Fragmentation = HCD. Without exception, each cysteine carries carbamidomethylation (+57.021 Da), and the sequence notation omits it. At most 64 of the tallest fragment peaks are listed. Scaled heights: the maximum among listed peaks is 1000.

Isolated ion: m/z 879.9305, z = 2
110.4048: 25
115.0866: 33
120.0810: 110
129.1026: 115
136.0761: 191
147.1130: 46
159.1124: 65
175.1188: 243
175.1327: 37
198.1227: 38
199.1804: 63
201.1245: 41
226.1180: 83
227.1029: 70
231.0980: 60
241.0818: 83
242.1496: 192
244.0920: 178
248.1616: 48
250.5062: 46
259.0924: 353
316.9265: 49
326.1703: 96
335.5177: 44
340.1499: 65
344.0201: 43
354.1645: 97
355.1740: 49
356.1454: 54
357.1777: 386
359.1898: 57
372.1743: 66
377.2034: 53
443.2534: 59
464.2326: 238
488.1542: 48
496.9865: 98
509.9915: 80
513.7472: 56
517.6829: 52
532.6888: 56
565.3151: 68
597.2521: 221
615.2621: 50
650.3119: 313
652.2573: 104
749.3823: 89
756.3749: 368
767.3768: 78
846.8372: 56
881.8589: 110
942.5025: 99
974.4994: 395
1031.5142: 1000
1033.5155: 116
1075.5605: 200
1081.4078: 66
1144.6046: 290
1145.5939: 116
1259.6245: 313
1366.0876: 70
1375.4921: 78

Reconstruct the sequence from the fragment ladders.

The precursor, m/z 879.9305 with charge state 2+, has neutral mass 1757.846 Da.

From the C-terminus, the y series, with water plus one proton (19.018) as its origin:
y1 147.1130: +128.0952 = K
y2 248.1616: +101.0486 = T
y3 377.2034: +129.0418 = E
y4 464.2326: +87.0292 = S
y5 650.3119: +186.0793 = W
y6 749.3823: +99.0704 = V
y8 974.4994: +225.1171 = tentatively P + Q, order unknown
y9 1031.5142: +57.0148 = G
y10 1144.6046: +113.0904 = L/I
y11 1259.6245: +115.0199 = D
Difference between MH+ and the last y ion: 499.23 = residues not identified by this step

Series: b; read from: N-terminus; start: a proton (1.007):
b2 259.0924: +258.0851 = maybe E + E
b3 372.1743: +113.0819 = L/I
b5 615.2621: +243.0878 = tentatively D + Q, or E + N, or G + W, order unknown

b 372.1743 plus y 1259.6245 differs from the neutral mass plus two protons by 128.06 = Q

Reading, N- to C-terminus: <258.0851>LQDLG<225.1171>VWSETK (unresolved stretches are given as masses). L = Leu or Ile.

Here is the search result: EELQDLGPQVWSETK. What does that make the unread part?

258.0851 = EE (calculated 258.085)
225.1171 = PQ (calculated 225.111)
The peptide's calculated mass is 1757.847 Da.

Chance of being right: 99%
Fragment matches:
y1-18 129.1026
y1 147.1130
int. PQ-28 198.1227
int. PQ 226.1180
a2 231.0980
b2-18 241.0818
int. LQ 242.1496
int. QD 244.0920
y2 248.1616
b2 259.0924
b3-18 354.1645
int. LQD 357.1777
y3-18 359.1898
b3 372.1743
y3 377.2034
y4 464.2326
b5-18 597.2521
b5 615.2621
y5 650.3119
y6 749.3823
y8 974.4994
y9 1031.5142
y10 1144.6046
y11 1259.6245